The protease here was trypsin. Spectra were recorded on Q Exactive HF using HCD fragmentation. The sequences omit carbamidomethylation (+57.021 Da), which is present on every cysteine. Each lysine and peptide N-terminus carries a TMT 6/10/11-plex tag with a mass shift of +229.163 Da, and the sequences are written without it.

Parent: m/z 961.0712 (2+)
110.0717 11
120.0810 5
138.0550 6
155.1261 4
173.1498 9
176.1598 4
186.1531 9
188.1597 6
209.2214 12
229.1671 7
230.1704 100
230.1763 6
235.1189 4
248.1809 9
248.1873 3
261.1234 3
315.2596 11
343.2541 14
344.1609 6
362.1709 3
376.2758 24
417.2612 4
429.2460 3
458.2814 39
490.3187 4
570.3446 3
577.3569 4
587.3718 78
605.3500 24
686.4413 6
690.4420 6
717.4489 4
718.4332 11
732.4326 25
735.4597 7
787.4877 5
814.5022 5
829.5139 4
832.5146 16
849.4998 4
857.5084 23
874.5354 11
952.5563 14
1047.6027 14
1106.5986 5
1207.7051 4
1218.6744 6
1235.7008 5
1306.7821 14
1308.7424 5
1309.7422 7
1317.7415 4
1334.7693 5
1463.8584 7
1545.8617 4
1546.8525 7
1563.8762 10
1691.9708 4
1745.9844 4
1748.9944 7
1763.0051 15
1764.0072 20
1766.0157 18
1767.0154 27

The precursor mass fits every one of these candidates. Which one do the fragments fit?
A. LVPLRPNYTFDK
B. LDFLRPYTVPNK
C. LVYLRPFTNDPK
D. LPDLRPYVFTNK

LDFLRPYTVPNK, labeled B.

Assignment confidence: high
Peaks accounted for: {"imm. F": 120.0810, "tag ion": 230.1704, "int(PY)": 261.1234, "a1": 315.2596, "b1": 343.2541, "int(PYT-H2O)": 344.1609, "int(PYT)": 362.1709, "y1": 376.2758, "int(FLR)": 417.2612, "b2": 458.2814, "y2": 490.3187, "y3-NH3": 570.3446, "a3": 577.3569, "y3": 587.3718, "b3": 605.3500, "y4": 686.4413, "a4": 690.4420, "b4": 718.4332, "y10++": 732.4326, "y5": 787.4877, "b5-NH3": 857.5084, "b5": 874.5354, "precursor-NH3++": 952.5563, "y7": 1047.6027, "a8": 1207.7051, "b8-NH3": 1218.6744, "b8": 1235.7008, "b9-NH3": 1317.7415, "b9": 1334.7693, "y10": 1463.8584, "b11": 1545.8617, "b11 M+1": 1546.8525}